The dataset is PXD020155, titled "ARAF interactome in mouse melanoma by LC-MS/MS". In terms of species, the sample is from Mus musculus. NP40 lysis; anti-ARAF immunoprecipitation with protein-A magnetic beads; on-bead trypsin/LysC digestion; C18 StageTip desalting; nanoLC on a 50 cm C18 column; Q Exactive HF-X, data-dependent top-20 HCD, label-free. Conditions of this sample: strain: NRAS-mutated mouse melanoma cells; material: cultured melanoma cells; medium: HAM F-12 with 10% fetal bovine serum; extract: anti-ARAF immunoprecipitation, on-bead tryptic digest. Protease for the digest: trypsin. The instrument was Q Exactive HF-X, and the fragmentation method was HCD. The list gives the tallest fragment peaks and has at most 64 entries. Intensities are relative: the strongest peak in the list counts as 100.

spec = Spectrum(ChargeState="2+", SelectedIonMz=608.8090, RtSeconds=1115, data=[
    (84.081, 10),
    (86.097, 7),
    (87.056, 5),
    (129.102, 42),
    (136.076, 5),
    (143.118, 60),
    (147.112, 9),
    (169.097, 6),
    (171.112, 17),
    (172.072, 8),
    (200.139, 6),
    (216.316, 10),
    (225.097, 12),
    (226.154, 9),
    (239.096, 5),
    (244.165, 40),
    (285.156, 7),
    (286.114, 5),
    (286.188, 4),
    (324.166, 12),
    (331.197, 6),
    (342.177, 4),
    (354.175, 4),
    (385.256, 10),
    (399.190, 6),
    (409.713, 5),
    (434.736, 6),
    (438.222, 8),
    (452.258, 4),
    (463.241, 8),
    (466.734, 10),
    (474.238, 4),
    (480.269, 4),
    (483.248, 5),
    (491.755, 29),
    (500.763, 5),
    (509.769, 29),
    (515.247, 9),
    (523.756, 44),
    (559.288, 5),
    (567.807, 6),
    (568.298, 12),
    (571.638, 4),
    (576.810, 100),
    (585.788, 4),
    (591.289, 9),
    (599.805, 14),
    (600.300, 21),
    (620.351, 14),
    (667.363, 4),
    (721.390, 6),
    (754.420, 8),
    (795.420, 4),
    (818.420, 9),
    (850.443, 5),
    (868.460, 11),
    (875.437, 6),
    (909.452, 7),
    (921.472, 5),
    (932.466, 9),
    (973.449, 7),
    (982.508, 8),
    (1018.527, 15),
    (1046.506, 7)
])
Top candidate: GINGGPSRM[Oxidation]SPK
Certainty: 99%
Monoisotopic mass: 1215.6030 Da
Mass error: +0.4 ppm
Bond coverage: 7 of 11
From protein: Ataxin-2-like protein (Atxn2l, Q7TQH0)
Protein positions: 398-409
Protein's organism: Mus musculus
Neutral mass: 1215.603 Da
Marked peaks:
m/z 147.112: y1
m/z 244.165: y2
m/z 331.197: y3
m/z 818.420: y7
m/z 409.713: y7++
m/z 875.437: y8
m/z 438.222: y8++
m/z 932.466: y9
m/z 466.734: y9++
m/z 1046.506: y10
m/z 523.756: y10++
m/z 171.112: b2
m/z 285.156: b3
m/z 342.177: b4
m/z 973.449: b10
m/z 129.102: y1-H2O
m/z 226.154: y2-H2O
m/z 754.420: y7-CH4SO
m/z 868.460: y9-CH4SO
m/z 434.736: y9-CH4SO++
m/z 982.508: y10-CH4SO
m/z 491.755: y10-CH4SO++
m/z 515.247: y10-NH3++
m/z 324.166: b4-H2O
m/z 909.452: b10-CH4SO
m/z 143.118: a2
m/z 576.810: parent-CH4SO++
m/z 599.805: parent-H2O++
m/z 600.300: parent-NH3++
m/z 172.072: internal NG
m/z 84.081: K-NH3 immonium
m/z 86.097: L/I immonium
m/z 87.056: N immonium
Another precursor seems to contribute: AKPAETPAPAHK (2+), giving b2 200.139, y4 452.258, y6 620.351, y8 850.443, y9 921.472, y10 1018.527